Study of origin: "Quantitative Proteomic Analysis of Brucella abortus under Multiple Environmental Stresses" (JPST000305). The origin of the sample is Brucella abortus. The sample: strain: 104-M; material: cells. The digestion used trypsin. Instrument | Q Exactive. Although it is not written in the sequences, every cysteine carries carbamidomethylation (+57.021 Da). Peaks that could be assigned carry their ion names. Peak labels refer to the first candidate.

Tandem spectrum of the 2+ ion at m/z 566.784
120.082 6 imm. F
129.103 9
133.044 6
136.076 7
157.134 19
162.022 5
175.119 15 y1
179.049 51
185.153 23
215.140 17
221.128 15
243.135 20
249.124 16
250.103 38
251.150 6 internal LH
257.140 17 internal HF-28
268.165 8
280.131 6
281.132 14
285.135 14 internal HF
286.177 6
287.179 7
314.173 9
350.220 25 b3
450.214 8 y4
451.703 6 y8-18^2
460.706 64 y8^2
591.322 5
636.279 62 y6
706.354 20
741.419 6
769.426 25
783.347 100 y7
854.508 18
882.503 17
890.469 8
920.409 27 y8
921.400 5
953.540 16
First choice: VLHFGEMGSR (99%)
Modifications: none
Calculated mass: 1131.5495 Da
Explained intensity: 47%
Bond coverage: 5 of 9
From protein: HTH-type transcriptional regulator (BruAb2_0715, Q577R3)
Species: Brucella abortus
Precursor neutral mass: 1131.553 Da
Residues whose order the peaks leave open: V1-L2, G5-E6, M7-S9